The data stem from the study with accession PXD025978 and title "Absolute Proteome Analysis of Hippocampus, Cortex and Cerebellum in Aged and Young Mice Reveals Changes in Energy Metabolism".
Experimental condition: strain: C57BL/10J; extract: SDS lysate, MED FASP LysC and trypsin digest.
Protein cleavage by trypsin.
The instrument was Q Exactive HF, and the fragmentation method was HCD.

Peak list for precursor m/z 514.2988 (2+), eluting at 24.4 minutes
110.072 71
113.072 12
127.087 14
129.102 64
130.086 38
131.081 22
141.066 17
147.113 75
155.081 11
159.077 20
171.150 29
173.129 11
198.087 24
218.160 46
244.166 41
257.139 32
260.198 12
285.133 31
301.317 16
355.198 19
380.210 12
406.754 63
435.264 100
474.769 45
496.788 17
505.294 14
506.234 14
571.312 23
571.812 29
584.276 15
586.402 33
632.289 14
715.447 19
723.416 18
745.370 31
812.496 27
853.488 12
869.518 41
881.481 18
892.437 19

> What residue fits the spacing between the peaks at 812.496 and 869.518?
The gap amounts to 57.022; the matching residue is glycine (G) at residue mass 57.021.

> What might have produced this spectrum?
GTGPEGRIIK [near certain]

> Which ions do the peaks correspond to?
147.113 y(1), 260.198 y(2), 586.402 y(5), 715.447 y(6), 812.496 y(7), 406.754 y(7)++, 869.518 y(8), 435.264 y(8)++, 159.077 b(2), 881.481 b(9), 129.102 y(1)-H2O, 130.086 y(1)-NH3, 141.066 b(2)-H2O, 198.087 b(3)-H2O, 131.081 a(2), 853.488 a(9), 505.294 p-H2O++, 127.087 internal GP-CO, 155.081 internal GP

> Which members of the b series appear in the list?
b2 and b9.

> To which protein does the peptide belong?
Dihydrolipoyllysine-residue acetyltransferase component of pyruvate dehydrogenase complex, mitochondrial (Dlat, Q8BMF4), residues 372 to 381.